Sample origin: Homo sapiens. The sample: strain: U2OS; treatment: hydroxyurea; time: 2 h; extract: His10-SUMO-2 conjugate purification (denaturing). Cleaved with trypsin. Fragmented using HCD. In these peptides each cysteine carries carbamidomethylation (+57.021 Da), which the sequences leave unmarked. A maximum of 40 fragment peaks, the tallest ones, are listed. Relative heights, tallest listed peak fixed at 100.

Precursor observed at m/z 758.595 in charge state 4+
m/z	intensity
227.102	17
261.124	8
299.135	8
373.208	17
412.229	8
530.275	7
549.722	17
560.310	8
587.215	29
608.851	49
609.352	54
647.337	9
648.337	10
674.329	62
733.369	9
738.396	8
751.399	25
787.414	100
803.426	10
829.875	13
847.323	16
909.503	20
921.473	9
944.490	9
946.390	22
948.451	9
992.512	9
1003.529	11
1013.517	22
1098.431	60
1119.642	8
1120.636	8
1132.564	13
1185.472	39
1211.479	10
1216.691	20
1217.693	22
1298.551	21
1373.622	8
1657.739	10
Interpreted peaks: 227.10 (int(PE)); 261.12 (int(PY)); 412.23 (y3); 530.28 (b4); 549.72 (y9^2); 560.31 (int(PYVLS)); 587.22 (int(PEMND)); 674.33 (b6); 787.41 (b7); 1013.52 (b9); 1098.43 (y9); 1185.47 (y10); 1298.55 (y11); 1373.62 (b12); 1657.74 (y14)
ID: RMLESGLPEMNDPYVLSPEDDDDHQK at M+1
Posterior probability: 90%
Formula: C127H196N34O48S2
Calculated monoisotopic mass: 3029.3383 Da
Share of listed intensity explained: 51%
Backbone bonds with an ion: 9 of 25
Source protein: Zinc finger protein 384 (ZNF384, Q8TF68)
Species: Homo sapiens
Precursor neutral mass: 3030.351 Da (M+1 peak)